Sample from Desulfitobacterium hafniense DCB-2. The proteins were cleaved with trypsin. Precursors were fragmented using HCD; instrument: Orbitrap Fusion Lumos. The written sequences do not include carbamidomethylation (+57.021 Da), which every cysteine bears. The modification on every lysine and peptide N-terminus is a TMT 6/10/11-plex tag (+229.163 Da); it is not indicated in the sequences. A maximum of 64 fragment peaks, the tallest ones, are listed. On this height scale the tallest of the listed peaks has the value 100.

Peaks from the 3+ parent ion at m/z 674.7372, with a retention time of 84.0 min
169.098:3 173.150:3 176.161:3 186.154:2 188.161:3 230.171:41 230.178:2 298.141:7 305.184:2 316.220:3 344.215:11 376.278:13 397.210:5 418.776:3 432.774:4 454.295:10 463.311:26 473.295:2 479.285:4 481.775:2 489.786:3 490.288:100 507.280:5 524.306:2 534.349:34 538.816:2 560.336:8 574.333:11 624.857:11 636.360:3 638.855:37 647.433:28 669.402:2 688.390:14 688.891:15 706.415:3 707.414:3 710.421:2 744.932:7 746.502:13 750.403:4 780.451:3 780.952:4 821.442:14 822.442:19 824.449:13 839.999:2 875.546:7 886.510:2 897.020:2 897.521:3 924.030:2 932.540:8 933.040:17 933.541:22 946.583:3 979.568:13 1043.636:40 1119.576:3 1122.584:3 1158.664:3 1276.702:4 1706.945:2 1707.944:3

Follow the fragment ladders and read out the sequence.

Precursor neutral mass is 2021.190 Da (m/z 674.7372, charge state 3+).

y series, C-terminal end first, starting from the mass of water plus a proton (19.018):
y1 376.278: +357.260 = K(+229.16)
y2 463.311: +87.033 = S
y3 534.349: +71.038 = A
y4 647.433: +113.084 = L/I
y5 746.502: +99.069 = V
y6 875.546: +129.044 = tentatively E
y7 946.583: +71.037 = A
y8 1043.636: +97.053 = P
y9 1158.664: +115.028 = D
Remainder from the last y ion to MH+: 863.53 = a gap, not read here

We read the b series from the N-terminus, starting from a proton (1.007):
b1 344.215: +343.208 = N with the terminal +229.16
b2 507.280: +163.065 = Y
b4 979.568: +472.288 = perhaps D + K(+229.16) (order unknown)
b 1276.702: +297.134 = a gap, not read here

The complement of y 1158.664 lies 357.26 from b 507.280: K(+229.16)

That gives NYKDPA<gap 129.044>VLASK; these steps do not settle the rest. L stands for leucine or isoleucine, which have the same mass.

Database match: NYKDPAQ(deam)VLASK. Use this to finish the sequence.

The gap of 129.044 is Q(deam), calculated 129.043.
Total: 2021.177 Da calculated, 2021.190 Da from the precursor.

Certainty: confident, 99%
Identified fragments: y1 = 376.278, y2 = 463.311, y3 = 534.349, y4 = 647.433, y5 = 746.502, y6 = 875.546, y7 = 946.583, y8 = 1043.636, y9 = 1158.664, y11++ = 839.999, y11+++ = 560.336, b1 = 344.215, b2 = 507.280, b3++ = 432.774, b4 = 979.568, b4++ = 490.288, b5++ = 538.816, b6++ = 574.333, b7 = 1276.702, b7++ = 638.855, b8++ = 688.390, b9++ = 744.932, b10++ = 780.451, b4-NH3++ = 481.775, a1 = 316.220, a2 = 479.285, internal PA = 169.098, internal PAQ(deam) = 298.141, internal PAQ(deam)V = 397.210, internal KD = 473.295, internal YKD = 636.360, cleaved tag = 230.171, b8++ 13C = 688.891, b10++ 13C = 780.952